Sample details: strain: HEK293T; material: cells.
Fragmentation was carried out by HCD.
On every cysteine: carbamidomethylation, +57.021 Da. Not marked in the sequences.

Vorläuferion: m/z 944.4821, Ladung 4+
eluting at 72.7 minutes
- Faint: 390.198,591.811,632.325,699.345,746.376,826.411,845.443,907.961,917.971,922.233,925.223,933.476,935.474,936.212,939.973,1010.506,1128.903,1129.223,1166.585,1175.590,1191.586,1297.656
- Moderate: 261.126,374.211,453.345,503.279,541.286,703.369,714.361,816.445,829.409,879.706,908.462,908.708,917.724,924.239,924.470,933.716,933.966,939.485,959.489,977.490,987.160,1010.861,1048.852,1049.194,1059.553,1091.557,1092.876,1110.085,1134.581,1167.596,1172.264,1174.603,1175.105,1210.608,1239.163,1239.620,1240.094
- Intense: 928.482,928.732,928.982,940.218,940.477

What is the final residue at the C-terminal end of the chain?
K, that is, lysine.

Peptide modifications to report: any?
Yes, this peptide carries oxidation on M1.

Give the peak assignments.
y3+ 390.198, y4+ 503.279, y5+ 632.325, y6+ 703.369, y7+ 816.445, y9++ 541.286, y10++ 591.811, y19++ 1059.553, y20++ 1110.085, y21++ 1174.603, y22+++ 826.411, y26+++ 939.485, y27+++ 977.490, y28+++ 1010.506, y29+++ 1048.852, y31+++ 1134.581, y32+++ 1172.264, b2+ 261.126, b3+ 374.211, b6+ 746.376, b7+ 845.443, b8+ 959.489, b13++ 714.361, b15++ 829.409, b19+++ 699.345, b27+++ 987.160, b30+++ 1091.557, b31+++ 1129.223, parent-CH4SO++++ 928.482, parent-H2O++++ 939.973, parent-NH3++++ 940.218, parent-CH4SO++++ isotope 928.732, parent-CH4SO++++ 2nd isotope 928.982, parent-NH3++++ isotope 940.477, y29+++ isotope 1049.194, y21++ isotope 1175.105

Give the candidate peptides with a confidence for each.
M(+15.99)LLEKDVNPGGKEETPGQRPAVTETHQLAELNEK (secure, 99%)